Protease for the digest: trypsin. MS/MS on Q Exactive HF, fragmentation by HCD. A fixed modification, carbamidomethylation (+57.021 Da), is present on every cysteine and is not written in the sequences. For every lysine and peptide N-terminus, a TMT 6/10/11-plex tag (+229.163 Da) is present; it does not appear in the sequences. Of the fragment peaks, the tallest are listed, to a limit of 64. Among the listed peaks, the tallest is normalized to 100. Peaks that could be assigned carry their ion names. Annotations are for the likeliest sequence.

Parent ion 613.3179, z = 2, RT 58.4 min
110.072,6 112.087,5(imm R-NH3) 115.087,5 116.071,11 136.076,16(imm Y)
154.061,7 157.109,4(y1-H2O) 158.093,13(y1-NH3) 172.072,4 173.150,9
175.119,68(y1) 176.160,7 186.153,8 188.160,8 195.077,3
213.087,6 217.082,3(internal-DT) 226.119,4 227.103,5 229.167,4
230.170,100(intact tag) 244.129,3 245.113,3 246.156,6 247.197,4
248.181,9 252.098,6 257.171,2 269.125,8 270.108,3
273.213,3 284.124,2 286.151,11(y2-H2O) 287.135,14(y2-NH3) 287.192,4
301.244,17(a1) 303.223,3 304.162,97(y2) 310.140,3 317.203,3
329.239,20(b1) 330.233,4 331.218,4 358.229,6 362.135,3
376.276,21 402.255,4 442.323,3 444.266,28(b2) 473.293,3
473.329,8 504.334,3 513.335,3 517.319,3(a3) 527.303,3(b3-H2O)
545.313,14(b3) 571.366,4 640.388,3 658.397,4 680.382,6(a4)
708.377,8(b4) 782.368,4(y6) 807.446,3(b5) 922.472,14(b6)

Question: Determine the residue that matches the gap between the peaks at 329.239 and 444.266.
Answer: The residue matching the gap of 115.027 is aspartate (D), residue mass 115.027.

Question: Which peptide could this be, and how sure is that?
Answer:
* VDTYVDER - secure

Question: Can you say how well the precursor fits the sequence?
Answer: The calculated m/z comes out at 613.3167, for an error of +1.9 ppm.